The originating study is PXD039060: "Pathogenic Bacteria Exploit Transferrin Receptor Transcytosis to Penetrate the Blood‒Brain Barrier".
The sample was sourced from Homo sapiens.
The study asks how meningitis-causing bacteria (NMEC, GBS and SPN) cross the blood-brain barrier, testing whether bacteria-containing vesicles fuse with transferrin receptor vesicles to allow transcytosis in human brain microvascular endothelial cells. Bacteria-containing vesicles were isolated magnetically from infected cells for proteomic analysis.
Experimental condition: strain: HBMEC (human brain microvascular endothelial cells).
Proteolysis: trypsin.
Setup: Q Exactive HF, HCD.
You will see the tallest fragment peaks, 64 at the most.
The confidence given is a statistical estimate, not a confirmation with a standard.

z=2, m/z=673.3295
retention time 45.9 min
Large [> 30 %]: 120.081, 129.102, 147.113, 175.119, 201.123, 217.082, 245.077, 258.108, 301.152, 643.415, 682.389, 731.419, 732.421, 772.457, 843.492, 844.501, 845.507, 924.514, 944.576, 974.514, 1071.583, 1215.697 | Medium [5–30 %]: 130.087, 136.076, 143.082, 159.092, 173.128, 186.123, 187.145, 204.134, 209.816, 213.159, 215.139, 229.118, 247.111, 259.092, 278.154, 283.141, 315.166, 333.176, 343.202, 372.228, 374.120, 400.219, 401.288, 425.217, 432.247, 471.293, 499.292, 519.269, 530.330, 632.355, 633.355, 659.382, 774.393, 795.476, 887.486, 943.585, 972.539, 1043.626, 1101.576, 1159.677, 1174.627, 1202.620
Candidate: DEEEAELELLR
Reliability: 99%
PTMs: none
Formula: C56H92N14O24
Theoretical neutral mass: 1344.6409 Da
Precursor mass error: +2.6 ppm
Bond coverage: 8 of 10
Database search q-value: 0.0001
Protein match: DNA polymerase delta subunit 4 (POLD4, Q9HCU8)
Residues: 40-50
Protein's organism: Homo sapiens
Residues whose order the peaks leave open: D1-E2
Assigned peaks:
y1: 175.119
a2: 217.082
b2: 245.077
b3: 374.120
y3: 401.288
y4: 530.330
y5: 643.415
y6: 772.457
y7: 843.492
y7+i: 844.501
y8: 972.539
y9: 1101.576
Likely interfering peptide: AADISLDNLVEGK [z=2] - b2 143.082, y1 147.113, y2 204.134, b3 258.108, y3 333.176, y4 432.247, y8 887.486, y9 974.514, y11 1202.620